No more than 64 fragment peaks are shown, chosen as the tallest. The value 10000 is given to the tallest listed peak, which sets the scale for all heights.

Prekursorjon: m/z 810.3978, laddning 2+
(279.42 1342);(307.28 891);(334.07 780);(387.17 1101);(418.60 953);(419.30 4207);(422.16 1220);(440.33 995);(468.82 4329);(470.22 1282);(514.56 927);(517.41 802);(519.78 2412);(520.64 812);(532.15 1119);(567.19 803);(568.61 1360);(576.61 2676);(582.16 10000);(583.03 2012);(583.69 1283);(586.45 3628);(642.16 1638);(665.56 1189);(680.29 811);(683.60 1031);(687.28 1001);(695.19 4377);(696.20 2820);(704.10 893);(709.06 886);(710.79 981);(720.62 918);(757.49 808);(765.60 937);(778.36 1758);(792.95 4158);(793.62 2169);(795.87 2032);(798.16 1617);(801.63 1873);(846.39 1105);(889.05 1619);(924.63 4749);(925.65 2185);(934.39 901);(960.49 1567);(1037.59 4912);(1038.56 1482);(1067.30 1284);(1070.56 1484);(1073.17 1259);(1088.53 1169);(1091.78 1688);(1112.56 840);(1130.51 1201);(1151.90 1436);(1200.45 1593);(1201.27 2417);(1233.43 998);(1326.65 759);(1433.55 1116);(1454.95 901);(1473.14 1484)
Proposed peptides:
* SVAEC(+57.02)LADEIINASK (confidence 0.99)
PTMs: carbamidomethylation on C5; Molecular formula: C67H114N18O26S; Monoisotopic mass: 1618.7872 Da; Share of listed intensity explained: 14%; Cleavages seen: 6 of 14; Observed mass: 1618.781 Da
Matched peaks:
y4+ 419.30
y5+ 532.15
y9+ 960.49
y11+ 1233.43
y13+ 1433.55
b4+ 387.17
b8+ 846.39
b10+ 1088.53
b11+ 1201.27
b6-H2O+ 642.16

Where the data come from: Recorded for this sample: organism: Thraustochytrium sp; strain: ATCC 26185; material: cells; treatment: NaCl 0 g/L. Proteolysis was carried out with trypsin. Fragmented by CID. Expect fragment mass errors of up to 0.5 m/z.